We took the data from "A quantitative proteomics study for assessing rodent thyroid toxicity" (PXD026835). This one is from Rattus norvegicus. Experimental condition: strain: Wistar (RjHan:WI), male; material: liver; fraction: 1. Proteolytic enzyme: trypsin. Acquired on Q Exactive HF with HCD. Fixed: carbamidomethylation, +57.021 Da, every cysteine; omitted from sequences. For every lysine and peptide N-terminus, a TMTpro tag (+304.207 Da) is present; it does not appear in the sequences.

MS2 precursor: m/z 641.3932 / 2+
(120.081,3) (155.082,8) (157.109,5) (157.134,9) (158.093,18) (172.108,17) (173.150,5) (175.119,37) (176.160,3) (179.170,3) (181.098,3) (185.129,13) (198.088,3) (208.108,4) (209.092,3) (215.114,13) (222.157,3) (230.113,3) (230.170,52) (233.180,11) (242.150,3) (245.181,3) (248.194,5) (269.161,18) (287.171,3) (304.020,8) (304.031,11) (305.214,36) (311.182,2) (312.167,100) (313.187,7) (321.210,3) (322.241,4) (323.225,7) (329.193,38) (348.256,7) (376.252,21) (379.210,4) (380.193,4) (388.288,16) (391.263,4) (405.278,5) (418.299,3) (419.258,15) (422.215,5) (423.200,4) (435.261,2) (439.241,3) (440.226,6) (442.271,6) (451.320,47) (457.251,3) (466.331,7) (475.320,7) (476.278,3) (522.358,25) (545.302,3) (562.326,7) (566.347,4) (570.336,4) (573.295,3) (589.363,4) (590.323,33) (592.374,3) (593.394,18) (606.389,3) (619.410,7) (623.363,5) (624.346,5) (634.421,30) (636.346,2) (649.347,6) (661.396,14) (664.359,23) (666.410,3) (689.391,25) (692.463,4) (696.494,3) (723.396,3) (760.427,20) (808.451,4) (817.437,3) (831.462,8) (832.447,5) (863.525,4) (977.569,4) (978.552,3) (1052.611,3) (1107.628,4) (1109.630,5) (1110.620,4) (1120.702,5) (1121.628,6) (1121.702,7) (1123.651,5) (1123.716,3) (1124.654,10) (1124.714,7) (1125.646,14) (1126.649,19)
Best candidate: NGNVAAK
Estimated probability: 0.99
Mods: only the fixed ones
Molecular formula: C43[13C]14H98N12[15N]4O16
Calculated monoisotopic mass: 1280.7698 Da
Precursor error: +1.6 ppm
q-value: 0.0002
Protein match: Peroxisomal multifunctional enzyme type 2 (Hsd17b4, P97852)
Order not shown by the fragments: none
Fragment assignments:
ion	m/z
y(1)	451.320
y(2)	522.358
y(3)	593.394
y(4)	692.463
y(6)	863.525
b(1)	419.258
b(2)	476.278
b(3)	590.323
b(4)	689.391
b(5)	760.427
b(6)	831.462
b(3)-NH3	573.295
a(1)	391.263
a(3)	562.326
a(4)	661.396
internal VAA	242.150
intact tag	305.214